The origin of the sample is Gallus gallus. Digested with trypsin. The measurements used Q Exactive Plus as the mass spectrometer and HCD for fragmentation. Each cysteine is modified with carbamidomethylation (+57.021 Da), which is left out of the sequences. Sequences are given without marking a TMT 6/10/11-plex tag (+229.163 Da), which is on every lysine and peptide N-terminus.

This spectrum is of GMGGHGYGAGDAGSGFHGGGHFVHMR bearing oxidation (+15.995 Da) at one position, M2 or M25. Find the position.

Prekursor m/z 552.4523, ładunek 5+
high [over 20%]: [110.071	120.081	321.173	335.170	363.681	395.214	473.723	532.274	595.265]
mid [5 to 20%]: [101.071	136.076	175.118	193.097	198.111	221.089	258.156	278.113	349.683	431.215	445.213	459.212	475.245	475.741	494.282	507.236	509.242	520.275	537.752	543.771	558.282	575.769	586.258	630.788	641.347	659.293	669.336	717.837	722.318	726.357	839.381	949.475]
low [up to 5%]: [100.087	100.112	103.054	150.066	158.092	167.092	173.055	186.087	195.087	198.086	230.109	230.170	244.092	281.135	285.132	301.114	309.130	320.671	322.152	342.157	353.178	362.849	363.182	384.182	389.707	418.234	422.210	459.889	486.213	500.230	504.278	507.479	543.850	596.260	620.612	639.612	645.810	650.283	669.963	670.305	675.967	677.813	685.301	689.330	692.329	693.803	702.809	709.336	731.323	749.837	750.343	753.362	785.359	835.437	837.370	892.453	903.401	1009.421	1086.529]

Compatible with b6 2+ at 363.681, b4 at 532.274 and b11 2+ at 595.265: M25. Not compatible: M2. Localized to M25: GMGGHGYGAGDAGSGFHGGGHFVHM[Oxidation]R.

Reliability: secure
Fragment ions: y1 = 175.118; y2 = 322.152; y3 = 459.212; y3 2+ = 230.109; y4 = 558.282; y5 2+ = 353.178; y9 2+ = 507.236; y10 2+ = 575.769; y10 3+ = 384.182; y12 2+ = 677.813; y14 2+ = 749.837; y14 3+ = 500.230; y15 2+ = 785.359; b2 = 418.234; b4 = 532.274; b5 = 669.336; b5 2+ = 335.170; b6 = 726.357; b6 2+ = 363.681; b7 2+ = 445.213; b8 2+ = 473.723; b9 2+ = 509.242; b10 2+ = 537.752; b11 2+ = 595.265; b12 2+ = 630.788; b13 2+ = 659.293; b14 2+ = 702.809; b15 2+ = 731.323; b19 3+ = 620.612; b20 3+ = 639.612; b21 3+ = 685.301; y1-NH3 = 158.092; y2-CH4SO = 258.156; y3-CH4SO = 395.214; y3-CH4SO 2+ = 198.111; y4-CH4SO = 494.282; y5-CH4SO = 641.347; y8-CH4SO = 892.453; y9-CH4SO = 949.475; y10-CH4SO = 1086.529; y10-CH4SO 2+ = 543.771; y12-CH4SO 2+ = 645.810; y14-CH4SO 2+ = 717.837; y15-CH4SO 2+ = 753.362; b11-H2O 2+ = 586.258; b13-H2O 2+ = 650.283; b14-H2O 2+ = 693.803; b15-H2O 2+ = 722.318; a4 = 504.278; internal GH-CO = 167.092; internal GD = 173.055; internal GAG = 186.087; internal GH = 195.087; internal AGD = 244.092; internal GYG = 278.113; internal FH = 285.132; internal GAGD = 301.114; internal GGHG = 309.130; internal GFH = 342.157; immonium H = 110.071; immonium F = 120.081; immonium Y = 136.076; intact tag = 230.170; y14 2+ M+1 = 750.343